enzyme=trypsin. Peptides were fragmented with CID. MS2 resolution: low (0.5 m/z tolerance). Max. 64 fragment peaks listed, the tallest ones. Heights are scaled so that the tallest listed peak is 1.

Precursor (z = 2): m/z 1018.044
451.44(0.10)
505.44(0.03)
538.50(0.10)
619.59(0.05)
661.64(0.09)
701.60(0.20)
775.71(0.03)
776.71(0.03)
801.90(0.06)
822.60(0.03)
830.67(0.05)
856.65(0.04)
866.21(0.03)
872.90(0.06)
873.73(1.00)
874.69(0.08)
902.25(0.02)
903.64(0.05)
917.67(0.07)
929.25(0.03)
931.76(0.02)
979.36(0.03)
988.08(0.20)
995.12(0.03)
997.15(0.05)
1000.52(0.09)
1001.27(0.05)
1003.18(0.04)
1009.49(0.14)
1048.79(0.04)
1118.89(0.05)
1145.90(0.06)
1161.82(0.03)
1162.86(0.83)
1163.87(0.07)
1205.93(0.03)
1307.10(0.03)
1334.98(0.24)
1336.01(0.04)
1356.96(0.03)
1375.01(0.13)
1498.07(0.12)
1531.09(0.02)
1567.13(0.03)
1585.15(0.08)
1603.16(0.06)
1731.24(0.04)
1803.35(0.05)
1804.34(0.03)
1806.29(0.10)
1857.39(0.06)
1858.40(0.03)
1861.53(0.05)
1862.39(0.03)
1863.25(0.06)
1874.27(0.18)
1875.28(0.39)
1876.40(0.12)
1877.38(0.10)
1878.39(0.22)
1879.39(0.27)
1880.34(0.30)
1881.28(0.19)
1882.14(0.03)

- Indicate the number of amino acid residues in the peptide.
  12 residues long.

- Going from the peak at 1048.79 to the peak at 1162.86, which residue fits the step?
  For a gap of 114.07, the match is asparagine (N), with residue mass 114.04.

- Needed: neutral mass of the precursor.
  Neutral mass = 2 × (m/z − 1.00728) = 2034.073 Da.

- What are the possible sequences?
  (tmtpro)-SIRPDNMSEYSK(tmtpro)
Match probability: 99%

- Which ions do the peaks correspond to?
  y1	451.44
y2	538.50
y3	701.60
y4	830.67
y5	917.67
y6	1048.79
y7	1162.86
y9	1375.01
y10	1531.09
y11(2+)	822.60
b2	505.44
b3	661.64
b5	873.73
b7	1118.89
b8	1205.93
b9	1334.98
b10	1498.07
b11	1585.15
y9-H2O	1356.96
b5-NH3	856.65
b11-H2O	1567.13
precursor-H2O(2+)	1009.49
b5 M+1	874.69
y7 M+1	1163.87
b9 M+1	1336.01

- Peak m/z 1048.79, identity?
  It is y6 at m/z 1048.79: the last 6 residues (MSEYSK), charge 1+.

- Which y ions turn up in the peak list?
  y1, y2, y3, y4, y5, y6, y7, y9, y10 and y11.